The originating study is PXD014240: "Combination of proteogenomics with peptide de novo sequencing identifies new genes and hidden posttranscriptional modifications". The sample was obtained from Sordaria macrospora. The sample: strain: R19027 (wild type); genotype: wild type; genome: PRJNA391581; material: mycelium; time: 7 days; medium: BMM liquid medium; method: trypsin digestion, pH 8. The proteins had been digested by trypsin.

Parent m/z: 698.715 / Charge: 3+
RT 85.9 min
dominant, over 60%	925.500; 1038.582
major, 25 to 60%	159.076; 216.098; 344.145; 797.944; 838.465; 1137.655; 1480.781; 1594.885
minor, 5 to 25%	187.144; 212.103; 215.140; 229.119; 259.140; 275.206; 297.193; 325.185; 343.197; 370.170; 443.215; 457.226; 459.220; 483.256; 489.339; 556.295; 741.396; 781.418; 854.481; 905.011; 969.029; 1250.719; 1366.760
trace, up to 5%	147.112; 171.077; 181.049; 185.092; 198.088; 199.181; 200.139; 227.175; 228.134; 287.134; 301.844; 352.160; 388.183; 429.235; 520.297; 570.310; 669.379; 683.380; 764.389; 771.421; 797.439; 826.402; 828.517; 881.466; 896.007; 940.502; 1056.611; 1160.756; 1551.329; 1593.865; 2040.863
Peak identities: y9 at 1038.582 | y8 at 925.500 | b3 at 216.098 | b2 at 159.076 | y7 at 838.465 | y10 at 1137.655 | y13 at 1480.781 | IDD internal at 344.145 | y11 at 1250.719 | IIDD internal at 457.226 | TI-CO internal at 187.144 | DDLV internal at 443.215 | TI internal at 215.140 | b5-H2O at 370.170 | a4 at 259.140 | GATI internal at 343.197 | ID internal at 229.119 | b6-H2O at 483.256 | y4 at 489.339 | y2 at 275.206 | b4 at 287.134 | y14 at 1593.865 | II-CO internal at 199.181 | II internal at 227.175 | y1 at 147.112 | y14^2+ at 797.439 | b9-H2O at 826.402 | y16-NH3^2+ at 896.007 | b3-H2O at 198.088 | b5 at 388.183 | y12^2+ at 683.380
Likeliest peptide: SAGATIIDDLVLSGYETLKK
P(correct): 99%
Elemental formula: C93H156N22O32; Calculated mass: 2093.1256 Da; Intensity explained: 71%; Cleavages seen: 15 of 19; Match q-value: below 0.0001; Protein match: Amidase domain-containing protein (SMACR_00502, A0A8S9A442); Location: 343-362; Stretches of unproven order: S1-A2, G14-E16, T17-L18